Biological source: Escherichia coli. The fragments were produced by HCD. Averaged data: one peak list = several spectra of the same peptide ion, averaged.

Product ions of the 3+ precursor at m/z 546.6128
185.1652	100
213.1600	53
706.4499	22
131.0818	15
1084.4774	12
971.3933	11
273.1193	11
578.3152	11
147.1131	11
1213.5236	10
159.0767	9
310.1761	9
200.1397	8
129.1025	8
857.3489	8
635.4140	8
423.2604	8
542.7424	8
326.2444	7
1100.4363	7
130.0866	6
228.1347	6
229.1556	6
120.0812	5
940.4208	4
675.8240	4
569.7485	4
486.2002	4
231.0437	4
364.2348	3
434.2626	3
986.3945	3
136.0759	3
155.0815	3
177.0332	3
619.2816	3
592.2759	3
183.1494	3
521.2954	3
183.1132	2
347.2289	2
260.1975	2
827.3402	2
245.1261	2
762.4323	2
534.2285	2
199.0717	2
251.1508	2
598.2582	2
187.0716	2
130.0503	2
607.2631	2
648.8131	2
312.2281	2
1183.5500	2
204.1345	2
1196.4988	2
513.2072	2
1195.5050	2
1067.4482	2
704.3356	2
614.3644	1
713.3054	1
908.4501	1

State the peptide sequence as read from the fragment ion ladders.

Precursor m/z 546.6128, charge 3+, neutral mass 1636.817 Da.

Beginning at water plus a proton (19.018), read the y ions from the C-terminus:
y1 147.1131: +128.0953 = K
y2 260.1975: +113.0844 = L/I
y3 347.2289: +87.0314 = S
y4 434.2626: +87.0337 = S
y5 521.2954: +87.0328 = S
y6 578.3152: +57.0198 = G
y7 986.3945: +408.0793 = C(+305.07)
y8 1100.4363: +114.0418 = N
y9 1213.5236: +113.0873 = L/I
Remainder from the last y ion to MH+: 424.30 = a gap that this step does not resolve

The b series goes from the N-terminus, and its starting value is a proton (1.007):
b2 213.1600: +212.1527 = a gap that may be L/I + V (this step gives no order)
b3 326.2444: +113.0844 = L/I

The complement of y 1213.5236 lies 99.06 from b 326.2444: V

What the steps support is (212.1527 Da)LVLNC[Glutathione]GSSSLK; they leave the rest open. I and L are not distinguished.

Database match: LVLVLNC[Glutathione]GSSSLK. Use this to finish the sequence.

212.1527 = LV (calculated 212.152)
Its calculated mass is 1636.816 Da, and the precursor gives 1636.817.

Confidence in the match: very strong
Annotation: y1-H2O 129.1025 | y1-NH3 130.0866 | y1 147.1131 | a2 185.1652 | int LN-CO 200.1397 | b2 213.1600 | int LN 228.1347 | y2 260.1975 | int VLV 312.2281 | b3 326.2444 | y3 347.2289 | y4 434.2626 | y5 521.2954 | y6 578.3152 | y9-H2O 2+ 598.2582 | y9 2+ 607.2631 | b6-NH3 635.4140 | y11-H2O 2+ 704.3356 | y7 986.3945 | y8 1100.4363 | y9-H2O 1195.5050 | y9-NH3 1196.4988 | y9 1213.5236